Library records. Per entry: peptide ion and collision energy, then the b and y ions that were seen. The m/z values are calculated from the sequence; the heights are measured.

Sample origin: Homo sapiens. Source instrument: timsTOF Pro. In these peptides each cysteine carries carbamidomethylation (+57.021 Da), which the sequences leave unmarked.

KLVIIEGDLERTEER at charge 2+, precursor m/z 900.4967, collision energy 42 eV
304.16 : 75.0 "y2"
341.25 : 68.8 "b3"
454.34 : 8.9 "b4"
534.25 : 22.3 "y4"
567.42 : 39.3 "b5"
690.35 : 66.1 "y5"
696.47 : 100.0 "b6"
753.49 : 19.6 "b7"
868.51 : 36.6 "b8"
932.48 : 83.9 "y7"
1047.51 : 41.1 "y8"
1104.53 : 8.9 "y9"
1110.64 : 27.7 "b10"
1346.65 : 8.9 "y11"
1496.83 : 18.8 "b13"

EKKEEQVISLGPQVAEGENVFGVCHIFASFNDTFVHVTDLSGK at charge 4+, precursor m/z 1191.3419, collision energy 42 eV
404.25 : 40.6 "y4"
719.39 : 33.0 "y7"
733.90 : 100.0 "b13 2+"
783.43 : 57.6 "b14 2+"
833.91 : 21.7 "y15 2+"
856.45 : 44.3 "y8"
871.45 : 14.1 "b7"
883.47 : 41.5 "b16 2+"
955.52 : 38.7 "y9"
984.54 : 10.4 "b8"
1033.52 : 79.2 "b19 2+"
1068.03 : 10.4 "y19 2+"
1083.06 : 47.2 "b20 2+"
1197.58 : 44.3 "y21 2+"
1226.09 : 25.5 "y22 2+"
1406.18 : 54.7 "y25 2+"
1563.73 : 23.6 "y28 2+"

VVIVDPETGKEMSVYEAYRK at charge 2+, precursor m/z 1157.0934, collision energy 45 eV
411.30 : 100.0 "b4"
526.32 : 45.5 "b5"
537.31 : 50.0 "y4"
829.42 : 54.5 "y6"
1146.56 : 54.5 "y9"

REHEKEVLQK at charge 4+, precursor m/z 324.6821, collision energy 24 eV
275.17 : 44.0 "y2"
286.15 : 75.3 "b2"
340.68 : 24.7 "b5 2+"
388.26 : 36.7 "y3"
405.20 : 100.0 "b6 2+"
423.21 : 86.0 "b3"
552.25 : 62.0 "b4"
570.31 : 7.3 "y9 2+"
680.35 : 41.3 "b5"
809.39 : 24.0 "b6"

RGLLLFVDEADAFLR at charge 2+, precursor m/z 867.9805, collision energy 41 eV
440.30 : 30.6 "b4"
506.31 : 100.0 "y4"
553.38 : 38.7 "b5"
692.37 : 33.9 "y6"
700.45 : 17.7 "b6"
799.52 : 8.9 "b7"
821.42 : 27.4 "y7"
914.55 : 33.9 "b8"
936.44 : 35.5 "y8"
1035.51 : 36.3 "y9"
1043.59 : 17.7 "b9"
1114.63 : 17.7 "b10"
1229.65 : 39.5 "b11"
1300.69 : 33.1 "b12"
1447.76 : 19.4 "b13"

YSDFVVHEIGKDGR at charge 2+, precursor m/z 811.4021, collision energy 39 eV
232.14 : 38.0 "y2"
251.10 : 11.0 "b2"
366.13 : 45.0 "b3"
475.26 : 38.0 "y4"
513.20 : 21.0 "b4"
532.28 : 24.0 "y5"
612.27 : 22.0 "b5"
645.37 : 36.0 "y6"
711.33 : 47.0 "b6"
774.41 : 28.0 "y7"
848.39 : 23.0 "b7"
911.47 : 100.0 "y8"
977.44 : 10.0 "b8"
1010.54 : 13.0 "y9"
1090.52 : 52.0 "b9"
1109.61 : 49.0 "y10"

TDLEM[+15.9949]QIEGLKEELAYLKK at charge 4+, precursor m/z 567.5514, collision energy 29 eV
217.08 : 38.6 "b2"
275.21 : 69.3 "y2"
330.17 : 10.5 "b3"
388.29 : 17.5 "y3"
459.21 : 9.6 "b4"
551.36 : 32.4 "y4"
561.33 : 74.6 "y9 2+"
606.24 : 38.6 "b5"
617.87 : 32.4 "y10 2+"
622.39 : 73.7 "y5"
646.38 : 100.0 "y11 2+"
710.91 : 66.7 "y12 2+"
734.30 : 43.8 "b6"
735.48 : 29.0 "y6"
766.86 : 63.1 "b13 2+"
767.45 : 63.1 "y13 2+"
831.48 : 36.8 "y14 2+"
847.39 : 21.9 "b7"
864.52 : 21.9 "y7"
904.99 : 50.9 "y15 2+"
993.56 : 39.5 "y8"
1121.66 : 28.1 "y9"

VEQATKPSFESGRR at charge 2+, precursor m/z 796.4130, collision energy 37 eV
331.22 : 65.7 "y2"
357.18 : 100.0 "b3"
428.21 : 45.7 "b4"
475.27 : 91.4 "y4"
529.26 : 38.6 "b5"
657.36 : 45.7 "b6"
935.47 : 50.0 "y8"

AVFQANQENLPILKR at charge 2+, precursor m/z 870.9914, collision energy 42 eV
303.21 : 36.2 "y2"
318.18 : 49.5 "b3"
416.30 : 46.7 "y3"
446.24 : 40.0 "b4"
517.28 : 78.1 "b5"
529.38 : 48.6 "y4"
626.43 : 100.0 "y5"
631.32 : 23.8 "b6"
739.52 : 56.2 "y6"
759.38 : 21.9 "b7"
853.56 : 42.8 "y7"
888.42 : 59.0 "b8"
982.60 : 41.9 "y8"
1110.66 : 20.9 "y9"
1115.55 : 24.8 "b10"
1224.71 : 20.9 "y10"
1295.74 : 9.5 "y11"
1325.68 : 11.4 "b12"

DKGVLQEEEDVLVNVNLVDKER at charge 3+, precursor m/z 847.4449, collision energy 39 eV
244.13 : 22.1 "b2"
301.15 : 58.2 "b3"
400.22 : 52.4 "b4"
432.26 : 59.8 "y3"
437.24 : 24.6 "y7 2+"
513.30 : 45.9 "b5"
543.80 : 48.4 "y9 2+"
547.28 : 71.3 "y4"
572.26 : 67.2 "b10 2+"
593.33 : 36.1 "y10 2+"
621.80 : 32.0 "b11 2+"
641.36 : 18.0 "b6"
646.35 : 20.5 "y5"
649.88 : 39.4 "y11 2+"
678.34 : 17.2 "b12 2+"
727.87 : 49.2 "b13 2+"
759.44 : 32.8 "y6"
770.40 : 51.7 "b7"
784.89 : 22.9 "b14 2+"
834.43 : 26.2 "b15 2+"
873.48 : 33.6 "y7"
891.45 : 100.0 "b16 2+"
947.99 : 65.6 "b17 2+"
950.49 : 32.8 "y16 2+"
972.55 : 45.9 "y8"
1014.52 : 8.2 "y17 2+"
1028.49 : 41.0 "b9"
1071.06 : 57.4 "y18 2+"
1086.59 : 44.3 "y9"
1143.52 : 18.8 "b10"
1149.10 : 60.6 "y20 2+"
1185.66 : 19.7 "y10"
1242.58 : 9.0 "b11"
1355.67 : 8.2 "b12"

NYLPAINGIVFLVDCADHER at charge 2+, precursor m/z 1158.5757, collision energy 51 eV
278.11 : 100.0 "b2"
391.20 : 82.5 "b3"
441.22 : 46.6 "y3"
488.25 : 43.7 "b4"
556.25 : 29.1 "y4"
559.29 : 30.1 "b5"
672.37 : 24.3 "b6"
786.41 : 40.8 "b7"
787.32 : 48.5 "y6"
843.44 : 80.6 "b8"
902.34 : 62.2 "y7"
956.52 : 67.0 "b9"
1001.41 : 44.7 "y8"
1055.59 : 22.3 "b10"
1114.49 : 64.1 "y9"
1261.56 : 35.0 "y10"
1360.63 : 20.4 "y11"
1530.74 : 10.7 "y13"
1644.78 : 29.1 "y14"

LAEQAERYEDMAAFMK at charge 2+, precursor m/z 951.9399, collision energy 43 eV
278.15 : 27.9 "y2"
314.17 : 29.6 "b3"
425.22 : 51.1 "y3"
442.23 : 8.6 "b4"
496.26 : 33.1 "y4"
513.27 : 22.7 "b5"
567.30 : 41.6 "y5"
642.31 : 12.4 "b6"
698.34 : 100.0 "y6"
798.41 : 16.7 "b7"
813.36 : 29.2 "y7"
942.41 : 31.3 "y8"
961.47 : 10.7 "b8"
1090.52 : 9.9 "b9"
1105.47 : 8.6 "y9"
1205.54 : 27.5 "b10"
1261.57 : 19.7 "y10"
1390.61 : 15.9 "y11"
1407.62 : 21.0 "b12"
1478.66 : 9.9 "b13"

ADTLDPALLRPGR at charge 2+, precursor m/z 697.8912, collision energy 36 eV
288.12 : 41.7 "b3"
329.19 : 16.1 "y3"
401.20 : 47.2 "b4"
485.29 : 12.2 "y4"
516.23 : 100.0 "b5"
598.38 : 30.0 "y5"
684.32 : 66.7 "b7"
711.46 : 28.9 "y6"
782.50 : 19.4 "y7"
797.40 : 14.4 "b8"
879.55 : 53.9 "y8"
910.49 : 15.6 "b9"
994.58 : 47.2 "y9"
1066.59 : 24.4 "b10"
1107.66 : 6.1 "y10"
1208.71 : 6.1 "y11"
1220.66 : 12.2 "b12"